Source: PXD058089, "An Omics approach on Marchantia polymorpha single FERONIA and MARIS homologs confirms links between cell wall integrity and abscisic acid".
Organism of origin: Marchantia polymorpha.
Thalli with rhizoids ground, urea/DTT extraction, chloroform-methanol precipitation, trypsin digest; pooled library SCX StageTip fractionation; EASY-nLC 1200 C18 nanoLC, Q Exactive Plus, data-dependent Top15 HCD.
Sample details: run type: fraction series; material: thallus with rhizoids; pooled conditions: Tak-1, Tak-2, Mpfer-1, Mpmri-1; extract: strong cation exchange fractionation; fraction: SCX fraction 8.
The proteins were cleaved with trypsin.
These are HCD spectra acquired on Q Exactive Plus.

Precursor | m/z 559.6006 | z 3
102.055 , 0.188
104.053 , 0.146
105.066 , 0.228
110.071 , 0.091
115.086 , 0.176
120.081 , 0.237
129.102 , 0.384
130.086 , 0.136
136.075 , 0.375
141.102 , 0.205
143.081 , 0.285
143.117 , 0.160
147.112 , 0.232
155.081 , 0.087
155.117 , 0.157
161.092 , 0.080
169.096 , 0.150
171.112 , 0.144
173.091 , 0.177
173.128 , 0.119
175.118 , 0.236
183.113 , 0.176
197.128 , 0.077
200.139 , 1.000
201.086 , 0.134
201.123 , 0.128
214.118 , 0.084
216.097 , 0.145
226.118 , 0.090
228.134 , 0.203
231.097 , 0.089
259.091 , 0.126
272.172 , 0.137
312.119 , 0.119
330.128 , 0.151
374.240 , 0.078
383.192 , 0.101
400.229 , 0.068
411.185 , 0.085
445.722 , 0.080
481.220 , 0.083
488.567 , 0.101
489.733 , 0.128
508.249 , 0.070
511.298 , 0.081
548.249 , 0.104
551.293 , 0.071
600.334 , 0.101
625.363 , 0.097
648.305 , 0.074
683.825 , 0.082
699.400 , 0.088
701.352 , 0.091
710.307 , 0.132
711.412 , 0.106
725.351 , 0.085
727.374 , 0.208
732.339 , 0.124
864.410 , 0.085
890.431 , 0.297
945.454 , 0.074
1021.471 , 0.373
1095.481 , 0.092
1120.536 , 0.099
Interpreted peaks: 147.112 -> y1 +K | 374.240 -> y4 +GAV | 511.298 -> y5 +H | 727.374 -> y7 +SE | 890.431 -> y8 +Y | 445.722 -> y8^2 | 1021.471 -> y9 +M | 1120.536 -> y10 +V | 228.134 -> b2 +NI | 129.102 -> y1-18 | 130.086 -> y1-17 | 200.139 -> a2 | 312.119 -> internal EEA-18 | 330.128 -> internal EEA | 102.055 -> E immonium | 104.053 -> M immonium | 110.071 -> H immonium | 136.075 -> Y immonium
Leading candidate: NIEEAVMYSEHGAVK (confidence 99%)
Formula: C72H113N19O25S; Calculated monoisotopic mass: 1675.7876 Da; Precursor error: -4.5 ppm; Intensity explained: 43%; Bond coverage: 8 of 14; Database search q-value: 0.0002; Protein match: Elongator complex protein 3 (AXG93_3309s1260, A0A176W4J5); Protein positions: 227-241; Organism: Marchantia polymorpha; Stretches of unproven order: N1-I2, E3-A5, S9-E10, G12-V14